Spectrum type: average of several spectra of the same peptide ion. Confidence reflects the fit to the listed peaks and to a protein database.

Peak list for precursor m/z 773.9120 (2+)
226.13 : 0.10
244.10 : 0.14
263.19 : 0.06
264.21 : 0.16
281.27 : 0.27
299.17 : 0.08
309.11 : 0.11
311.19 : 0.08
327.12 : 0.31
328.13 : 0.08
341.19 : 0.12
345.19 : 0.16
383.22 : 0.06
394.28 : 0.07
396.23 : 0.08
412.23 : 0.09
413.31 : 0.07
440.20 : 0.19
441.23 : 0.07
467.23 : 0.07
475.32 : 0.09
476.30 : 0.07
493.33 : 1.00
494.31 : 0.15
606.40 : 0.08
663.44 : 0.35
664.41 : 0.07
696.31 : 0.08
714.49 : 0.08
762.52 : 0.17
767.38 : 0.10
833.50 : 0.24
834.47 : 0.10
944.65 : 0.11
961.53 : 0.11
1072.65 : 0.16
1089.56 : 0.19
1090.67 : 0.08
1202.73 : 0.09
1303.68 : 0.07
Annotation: 606.40 y5, 663.44 y6, 762.52 y7, 833.50 y8, 961.53 y9, 1089.56 y10, 1202.73 y11, 1303.68 y12, 244.10 b2, 345.19 b3, 714.49 b6, 944.65 y9-NH3, 1072.65 y10-NH3, 226.13 b2-H2O, 327.12 b3-H2O, 440.20 b4-H2O, 696.31 b6-H2O, 767.38 b7-H2O, 664.41 y6+i, 834.47 y8+i, 1090.67 y10+i
ID: ENTLQQAVGL[+6.0201]PDQK
Est. probability: 99%
Other candidates: none
Chemical formula: C59[13C]6H109N19O24
Monoisotopic mass: 1545.8094 Da
Share of listed intensity explained: 52%

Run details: organism=Escherichia coli. The method of fragmentation was HCD. MS2 resolution: low (0.5 m/z tolerance).